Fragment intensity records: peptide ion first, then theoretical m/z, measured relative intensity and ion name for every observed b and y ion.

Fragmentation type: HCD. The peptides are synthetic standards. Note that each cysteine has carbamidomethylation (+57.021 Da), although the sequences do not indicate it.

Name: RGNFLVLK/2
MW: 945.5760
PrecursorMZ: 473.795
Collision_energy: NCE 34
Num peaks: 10
147.11 57 y1
214.13 5 b2
260.20 35 y2
294.67 7 b5 2+
328.17 5 b3
359.27 4 y3
475.24 55 b4
588.33 73 b5
687.39 100 b6
800.48 24 b7

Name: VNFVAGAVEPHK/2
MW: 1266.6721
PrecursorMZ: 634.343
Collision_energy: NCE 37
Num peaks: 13
147.11 5 y1
214.12 100 b2
284.17 23 y2
361.19 46 b3
381.22 94 y3
404.72 1 y8 2+
460.26 1 b4
510.27 7 y4
609.34 5 y5
737.39 26 y7
808.43 43 y8
907.50 14 y9
1054.57 7 y10

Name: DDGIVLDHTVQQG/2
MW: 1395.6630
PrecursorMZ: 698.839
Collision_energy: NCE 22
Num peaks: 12
204.10 76 y2
288.08 42 b3
332.16 42 y3
401.17 75 b4
500.24 53 b5
597.29 43 b11 2+
641.33 34 y12 2+
661.32 69 b12 2+
897.44 73 y8
996.51 100 y9
1065.52 90 b10
1193.58 97 b11

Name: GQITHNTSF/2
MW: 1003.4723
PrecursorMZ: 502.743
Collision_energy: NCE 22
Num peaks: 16
166.09 98 y1
186.09 67 b2
253.12 40 y2
299.17 11 b3
354.17 4 y3
376.69 9 b7 2+
400.22 3 b4
410.20 8 y7 2+
420.20 25 b8 2+
537.28 3 b5
605.27 7 y5
651.32 6 b6
706.32 41 y6
752.37 53 b7
819.40 70 y7
839.40 100 b8

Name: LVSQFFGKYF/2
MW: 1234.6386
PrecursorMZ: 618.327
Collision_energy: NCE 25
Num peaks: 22
166.09 24 y1
213.16 63 b2
300.19 10 b3
329.15 24 y2
404.71 2 y6 2+
428.25 6 b4
454.26 4 b8 2+
457.24 6 y3
468.73 2 y7 2+
512.25 13 y8 2+
514.27 24 y4
535.79 3 b9 2+
575.32 9 b5
661.33 30 y5
722.39 6 b6
779.41 3 b7
808.40 39 y6
907.50 15 b8
936.46 9 y7
1023.49 100 y8
1070.57 17 b9
1122.56 8 y9

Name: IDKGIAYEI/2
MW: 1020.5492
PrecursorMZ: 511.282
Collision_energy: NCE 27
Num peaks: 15
132.10 100 y1
229.12 11 b2
261.14 16 y2
357.21 6 b3
381.21 6 b7 2+
414.23 12 b4
424.21 7 y3
445.73 12 b8 2+
495.24 5 y4
527.32 28 b5
598.36 47 b6
761.42 74 b7
793.45 18 y7
890.46 80 b8
908.47 35 y8

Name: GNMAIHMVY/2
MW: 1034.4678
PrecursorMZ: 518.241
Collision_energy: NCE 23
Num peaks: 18
172.07 35 b2
182.08 100 y1
281.15 8 y2
303.11 17 b3
374.15 11 b4
378.17 2 b7 2+
412.19 2 y3
427.70 8 b8 2+
432.71 14 y7 2+
487.23 4 b5
489.73 1 y8 2+
549.25 17 y4
624.29 4 b6
662.33 31 y5
733.37 42 y6
755.33 13 b7
854.40 60 b8
864.41 30 y7

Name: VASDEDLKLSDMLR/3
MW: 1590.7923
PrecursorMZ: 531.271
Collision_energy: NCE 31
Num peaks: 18
171.11 30 b2
175.12 13 y1
258.14 2 b3
288.20 9 y2
419.24 15 y3
431.74 5 y7 2+
488.29 12 y8 2+
534.27 6 y4
545.80 6 y9 2+
610.32 16 y10 2+
621.30 26 y5
667.83 12 y11 2+
711.35 100 y12 2+
734.39 41 y6
746.87 78 y13 2+
862.48 25 y7
975.57 11 y8
1090.59 3 y9